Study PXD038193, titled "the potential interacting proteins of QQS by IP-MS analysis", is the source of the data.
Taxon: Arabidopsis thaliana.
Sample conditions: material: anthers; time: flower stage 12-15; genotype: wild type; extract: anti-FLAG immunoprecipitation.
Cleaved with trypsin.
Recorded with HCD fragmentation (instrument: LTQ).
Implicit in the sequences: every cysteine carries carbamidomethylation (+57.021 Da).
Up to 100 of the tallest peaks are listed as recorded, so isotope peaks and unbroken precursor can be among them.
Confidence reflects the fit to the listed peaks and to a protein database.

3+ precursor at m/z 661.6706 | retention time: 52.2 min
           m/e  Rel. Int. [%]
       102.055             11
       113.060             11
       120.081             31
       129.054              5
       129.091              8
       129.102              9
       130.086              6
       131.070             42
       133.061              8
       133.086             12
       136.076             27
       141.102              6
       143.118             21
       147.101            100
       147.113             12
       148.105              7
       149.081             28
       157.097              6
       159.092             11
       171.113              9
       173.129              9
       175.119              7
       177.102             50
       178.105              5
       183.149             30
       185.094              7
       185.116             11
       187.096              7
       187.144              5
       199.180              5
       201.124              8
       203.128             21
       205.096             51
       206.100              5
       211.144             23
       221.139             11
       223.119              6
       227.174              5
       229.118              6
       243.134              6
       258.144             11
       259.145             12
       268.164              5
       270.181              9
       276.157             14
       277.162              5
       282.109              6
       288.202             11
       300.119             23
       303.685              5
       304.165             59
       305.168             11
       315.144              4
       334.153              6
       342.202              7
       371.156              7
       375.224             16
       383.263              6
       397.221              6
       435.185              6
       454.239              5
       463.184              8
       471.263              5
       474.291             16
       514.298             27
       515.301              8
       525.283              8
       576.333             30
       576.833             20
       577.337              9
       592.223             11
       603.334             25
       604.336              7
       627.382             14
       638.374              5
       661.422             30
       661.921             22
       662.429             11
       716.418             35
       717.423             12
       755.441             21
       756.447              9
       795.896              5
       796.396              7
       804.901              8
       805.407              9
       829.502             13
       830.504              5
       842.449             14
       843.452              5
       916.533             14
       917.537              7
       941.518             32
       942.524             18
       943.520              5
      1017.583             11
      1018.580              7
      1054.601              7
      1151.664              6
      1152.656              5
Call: GFVAPSDYETSLIEVVEK
Confidence in the match: 99%
Mods: none
Error: +0.8 ppm
Matched intensity: 41%
Neutral mass: 1981.990 Da
Specificity: one end was not made by the enzyme
Marked peaks: y1 (147.113), y2 (276.157), y3 (375.224), y4 (474.291), y5 (603.334), y6 (716.418), y7 (829.502), y8 (916.533), y9 (1017.583), y14^2 (804.901), b2 (205.096), b3 (304.165), y1-H2O (129.102), y1-NH3 (130.086), y2-H2O (258.144), y14-H2O^2 (795.896), y14-NH3^2 (796.396), a2 (177.102), VAP internal (268.164), PSD-H2O internal (282.109), PSD internal (300.119), IEV internal (342.202), APSD internal (371.156), PSDY internal (463.184), PSDYE internal (592.223), imm(E) (102.055), imm(F) (120.081), imm(Y) (136.076), a2 isotope (178.105), b2 isotope (206.100), y2 isotope (277.162), b3 isotope (305.168), y5 isotope (604.336), y6 isotope (717.423), y14^2 isotope (805.407), y7 isotope (830.504), y8 isotope (917.537), y9 isotope (1018.580)